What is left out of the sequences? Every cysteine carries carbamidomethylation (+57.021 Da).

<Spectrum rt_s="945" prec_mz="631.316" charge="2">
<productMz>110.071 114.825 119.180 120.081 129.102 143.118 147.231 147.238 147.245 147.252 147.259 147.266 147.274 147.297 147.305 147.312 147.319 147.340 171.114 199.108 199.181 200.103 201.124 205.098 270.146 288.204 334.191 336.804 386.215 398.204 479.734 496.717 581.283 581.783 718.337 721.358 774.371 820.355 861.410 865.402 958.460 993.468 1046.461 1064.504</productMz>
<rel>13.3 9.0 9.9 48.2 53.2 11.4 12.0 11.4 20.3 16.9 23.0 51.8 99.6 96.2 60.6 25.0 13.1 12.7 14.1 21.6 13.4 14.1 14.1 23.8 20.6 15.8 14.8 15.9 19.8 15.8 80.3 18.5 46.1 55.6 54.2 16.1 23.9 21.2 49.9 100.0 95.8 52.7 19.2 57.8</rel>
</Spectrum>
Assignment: GFVPSATSEPGGR
How sure: 0.90
Theoretical neutral mass: 1260.6099 Da
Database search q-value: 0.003
Measured neutral mass: 1260.617 Da
Stretches of unproven order: G1-F2, A6-E9, P10-R13
Interpreted peaks: 386.215 is y4; 774.371 is y8; 861.410 is y9; 958.460 is y10; 479.734 is y10(2+); 205.098 is b2; 120.081 is Imm-F

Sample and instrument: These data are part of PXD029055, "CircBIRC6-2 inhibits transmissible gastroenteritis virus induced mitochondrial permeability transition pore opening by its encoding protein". This one is from Sus scrofa domesticus. Sample conditions: strain: IPEC-J2; material: cells; genotype: overexpression of Flag-BIRC6-236aa; treatment: TGEV infection; dose: 1 MOI; time: 12 h after infection; extract: anti-Flag immunoprecipitate. The digesting enzyme was trypsin. Fragment spectra were generated by HCD and measured on Orbitrap Fusion Lumos.